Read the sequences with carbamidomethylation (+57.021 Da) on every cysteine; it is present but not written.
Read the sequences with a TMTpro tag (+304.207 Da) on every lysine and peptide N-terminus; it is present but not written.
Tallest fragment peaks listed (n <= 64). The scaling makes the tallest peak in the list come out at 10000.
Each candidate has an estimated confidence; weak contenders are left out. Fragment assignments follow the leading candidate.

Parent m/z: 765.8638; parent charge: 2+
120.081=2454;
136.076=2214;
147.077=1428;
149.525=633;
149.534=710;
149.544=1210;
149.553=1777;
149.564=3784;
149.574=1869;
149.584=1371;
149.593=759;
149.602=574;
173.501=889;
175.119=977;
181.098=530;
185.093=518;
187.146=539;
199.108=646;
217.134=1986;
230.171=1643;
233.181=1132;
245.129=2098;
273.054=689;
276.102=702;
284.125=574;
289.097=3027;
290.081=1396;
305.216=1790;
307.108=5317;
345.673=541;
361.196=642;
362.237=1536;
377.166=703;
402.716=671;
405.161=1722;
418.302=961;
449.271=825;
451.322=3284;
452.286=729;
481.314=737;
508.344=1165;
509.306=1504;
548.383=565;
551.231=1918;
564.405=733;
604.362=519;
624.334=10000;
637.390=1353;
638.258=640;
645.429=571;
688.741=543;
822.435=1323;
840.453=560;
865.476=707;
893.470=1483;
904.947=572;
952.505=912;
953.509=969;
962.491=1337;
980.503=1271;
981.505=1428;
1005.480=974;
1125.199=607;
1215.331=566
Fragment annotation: immonium F 120.081, y1 147.077, y2-H2O 289.097, y2-NH3 290.081, cleaved tag 305.216, y2 307.108, b1 362.237, int(PFC) 405.161, a2 481.314, b2 509.306, y4 551.231, b3 624.334, y5 638.258, b5 822.435, a6 865.476, b6 893.470, a7 952.505, a7 isotope 953.509, b7-H2O 962.491, b7 980.503, b7 isotope 981.505
Proposed sequence: GFDPTASPFCQ - 99%
Mods: only the fixed ones | Share of listed intensity explained: 49% | Bonds covered: 8 of 10 | Protein: Zinc finger CCCH domain-containing protein 4 (Zc3h4, Q6ZPZ3) | Location: 1294-1304 | Measured neutral mass: 1529.713 Da

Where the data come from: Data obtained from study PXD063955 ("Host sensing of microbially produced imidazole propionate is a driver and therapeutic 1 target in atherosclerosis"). Species: Mus musculus. Digestion protease: trypsin. The measurements used Orbitrap Fusion as the mass spectrometer and HCD for fragmentation.